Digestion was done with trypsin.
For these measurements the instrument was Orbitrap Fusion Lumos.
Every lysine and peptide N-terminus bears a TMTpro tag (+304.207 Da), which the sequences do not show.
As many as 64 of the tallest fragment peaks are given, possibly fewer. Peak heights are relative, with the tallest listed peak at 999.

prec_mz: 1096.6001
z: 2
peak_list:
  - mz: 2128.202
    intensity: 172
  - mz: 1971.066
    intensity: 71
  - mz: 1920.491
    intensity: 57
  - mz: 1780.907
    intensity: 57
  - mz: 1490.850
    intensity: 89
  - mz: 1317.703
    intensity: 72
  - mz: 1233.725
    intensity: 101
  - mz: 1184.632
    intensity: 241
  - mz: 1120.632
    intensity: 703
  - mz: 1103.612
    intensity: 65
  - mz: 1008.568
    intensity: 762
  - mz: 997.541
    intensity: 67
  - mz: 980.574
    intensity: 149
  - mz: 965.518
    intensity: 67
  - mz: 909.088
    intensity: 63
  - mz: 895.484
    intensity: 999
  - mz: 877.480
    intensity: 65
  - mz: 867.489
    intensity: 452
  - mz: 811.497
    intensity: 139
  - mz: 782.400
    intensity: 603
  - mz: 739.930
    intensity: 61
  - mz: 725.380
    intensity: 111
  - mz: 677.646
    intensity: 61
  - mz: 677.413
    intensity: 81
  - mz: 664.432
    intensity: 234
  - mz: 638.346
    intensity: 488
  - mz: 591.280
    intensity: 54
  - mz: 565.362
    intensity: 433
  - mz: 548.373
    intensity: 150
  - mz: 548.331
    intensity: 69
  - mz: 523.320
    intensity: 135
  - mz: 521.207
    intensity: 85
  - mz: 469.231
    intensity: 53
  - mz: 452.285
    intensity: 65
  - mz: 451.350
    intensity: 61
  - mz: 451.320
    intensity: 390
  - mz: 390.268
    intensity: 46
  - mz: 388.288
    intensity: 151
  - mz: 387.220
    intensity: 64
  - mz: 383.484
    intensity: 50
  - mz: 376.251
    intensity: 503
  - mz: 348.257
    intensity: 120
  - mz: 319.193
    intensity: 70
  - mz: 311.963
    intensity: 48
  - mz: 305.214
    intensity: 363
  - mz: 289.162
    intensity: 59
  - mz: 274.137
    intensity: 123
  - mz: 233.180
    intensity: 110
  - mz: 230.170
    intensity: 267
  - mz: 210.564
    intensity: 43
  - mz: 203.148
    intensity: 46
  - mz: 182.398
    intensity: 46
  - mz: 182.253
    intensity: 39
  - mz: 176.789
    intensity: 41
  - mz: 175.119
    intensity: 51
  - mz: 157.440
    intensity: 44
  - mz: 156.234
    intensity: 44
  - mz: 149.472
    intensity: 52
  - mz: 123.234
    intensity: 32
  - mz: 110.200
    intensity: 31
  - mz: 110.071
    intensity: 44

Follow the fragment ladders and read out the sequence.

A precursor at m/z 1096.6001 with charge 2+ means a neutral mass of 2191.186 Da.

From a start of water plus a proton (19.018), the y ions read from the C-terminal end:
y1 451.320: +432.302 = K(+304.21)
y2 565.362: +114.042 = N
y3 664.432: +99.070 = V
y4 811.497: +147.065 = F
y? 1184.632: +373.135 = a stretch of undetermined residues
Subtract the last y ion from the whole peptide (MH+): 1007.56 = a stretch of undetermined residues

b ladder as read from the N-terminus, with a proton (1.007) as the base:
b1 376.251: +375.244 = A with the terminal +304.21
b2 523.320: +147.069 = F
b3 638.346: +115.026 = D
b4 725.380: +87.034 = S
b5 782.400: +57.020 = G
b6 895.484: +113.084 = L/I
b7 1008.568: +113.084 = L/I

Reading, N- to C-terminus: AFDSGLL{373.135}FVNK (unresolved stretches are given as masses). L stands for leucine or isoleucine, which have the same mass.

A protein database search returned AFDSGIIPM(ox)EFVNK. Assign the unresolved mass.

- PM(ox)E: calculated 373.131, observed 373.135
Peptide mass: 2191.184 Da (calculated).

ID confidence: 0.99
Peak labels: y(1) 451.32; y(2) 565.36; y(3) 664.43; y(4) 811.50; y(7) 1184.63; b(1) 376.25; b(2) 523.32; b(3) 638.35; b(4) 725.38; b(5) 782.40; b(6) 895.48; b(7) 1008.57; y(2)-NH3 548.33; y(7)-CH4SO 1120.63; y(11)-CH4SO 1490.85; b(6)-H2O 877.48; b(10)-CH4SO 1317.70; a(1) 348.26; a(6) 867.49; a(7) 980.57; int(PM(ox)EF) 521.21; cleaved tag 305.21